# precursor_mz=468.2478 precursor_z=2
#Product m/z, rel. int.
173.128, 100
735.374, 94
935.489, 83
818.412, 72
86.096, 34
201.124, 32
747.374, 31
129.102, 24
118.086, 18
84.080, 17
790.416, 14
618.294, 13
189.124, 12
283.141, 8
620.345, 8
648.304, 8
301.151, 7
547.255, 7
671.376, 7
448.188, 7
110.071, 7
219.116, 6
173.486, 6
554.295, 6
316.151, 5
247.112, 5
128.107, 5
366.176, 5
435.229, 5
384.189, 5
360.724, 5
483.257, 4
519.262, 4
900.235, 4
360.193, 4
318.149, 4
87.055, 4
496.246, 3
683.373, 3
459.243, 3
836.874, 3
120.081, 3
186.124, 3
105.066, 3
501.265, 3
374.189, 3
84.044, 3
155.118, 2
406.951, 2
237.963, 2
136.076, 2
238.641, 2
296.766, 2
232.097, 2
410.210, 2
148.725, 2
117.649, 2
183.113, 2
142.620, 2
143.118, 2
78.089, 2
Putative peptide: SIDGKM[Oxidation]VAV - 0.99
Modifications: oxidation on M6 | Calculated mass: 934.4794 Da | Precursor error: +1.8 ppm | Share of listed intensity explained: 80% | Protein match: RNA-binding protein 6 (RBM6, P78332) | Position in protein: 727-735 | Neutral mass: 934.481 Da | Order taken from the database: S1-I2, G4-K5
Fragment matches: 84.080: immonium K-17, 86.096: immonium L/I, 118.086: y1, 173.128: a2, 183.113: b2-18, 186.124: internal-GK, 189.124: y2, 201.124: b2, 219.116: internal-M[Oxidation]V-28, 247.112: internal-M[Oxidation]V, 301.151: internal-DGK, 316.151: b3, 318.149: internal-M[Oxidation]VA, 374.189: b7^2, 435.229: y4, 448.188: internal-DGKM[Oxidation], 459.243: prec-18^2, 483.257: b5-18, 501.265: b5, 620.345: y6, 648.304: b6, 671.376: y7-64, 683.373: b7-64, 735.374: y7, 747.374: b7, 790.416: a8, 818.412: b8, 935.489: prec

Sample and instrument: The sample was taken from Homo sapiens. Sample details: run type: fraction series; strain: SK-N-MC expressing HLA-A*02:01; material: cells; health: Ewing sarcoma; treatment: untreated; extract: HLA class I peptides (bb7.2 immunoprecipitation); fraction: 6. Enzyme: none (no digestion step). The data come from Orbitrap Fusion.